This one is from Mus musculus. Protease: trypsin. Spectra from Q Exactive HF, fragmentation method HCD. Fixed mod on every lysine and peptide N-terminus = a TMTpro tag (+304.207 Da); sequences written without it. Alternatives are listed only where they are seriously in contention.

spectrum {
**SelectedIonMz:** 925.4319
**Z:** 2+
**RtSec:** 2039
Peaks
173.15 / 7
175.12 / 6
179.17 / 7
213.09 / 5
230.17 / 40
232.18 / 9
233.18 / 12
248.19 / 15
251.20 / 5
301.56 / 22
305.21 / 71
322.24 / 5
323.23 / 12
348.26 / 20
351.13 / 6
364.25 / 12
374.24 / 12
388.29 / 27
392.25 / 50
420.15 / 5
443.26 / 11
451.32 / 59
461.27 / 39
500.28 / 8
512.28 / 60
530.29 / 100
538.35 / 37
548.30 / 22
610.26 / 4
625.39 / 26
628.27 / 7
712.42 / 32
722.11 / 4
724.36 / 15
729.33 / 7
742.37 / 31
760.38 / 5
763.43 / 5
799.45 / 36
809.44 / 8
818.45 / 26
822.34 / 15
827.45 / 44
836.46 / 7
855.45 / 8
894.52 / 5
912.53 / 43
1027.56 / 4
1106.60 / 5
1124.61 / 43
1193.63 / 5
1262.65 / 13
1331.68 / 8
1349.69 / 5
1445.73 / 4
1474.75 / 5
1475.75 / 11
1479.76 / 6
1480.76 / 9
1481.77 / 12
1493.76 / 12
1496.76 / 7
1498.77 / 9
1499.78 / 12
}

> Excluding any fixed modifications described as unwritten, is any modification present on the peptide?
The answer is yes: phosphorylation on S2 and phosphorylation on S3.

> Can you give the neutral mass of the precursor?
The neutral mass is 1848.849 Da, from (m/z − 1.00728) × 2.

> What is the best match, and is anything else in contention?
{"SS(ph)S(ph)PDLSSSSK": 0.85, "S(ph)SS(ph)PDLSSSSK": 0.10}
The fragments leave the site open.

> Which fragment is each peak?
305.21 cleaved tag
364.25 a1
392.25 b1
451.32 y1
461.27 b2-H3PO4
538.35 y2
625.39 y3
628.27 b3-H3PO4
712.42 y4
799.45 y5
894.52 y6-H2O
912.53 y6
1027.56 y7
1106.60 y8-H2O
1124.61 y8
1193.63 y9-H3PO4

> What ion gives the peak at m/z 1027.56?
The signal at m/z 1027.56 corresponds to y7, namely the last 7 residues (DLSSSSK), charge 1+.

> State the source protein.
Protein furry homolog (Fry, E9Q8I9), residues 1938 to 1948.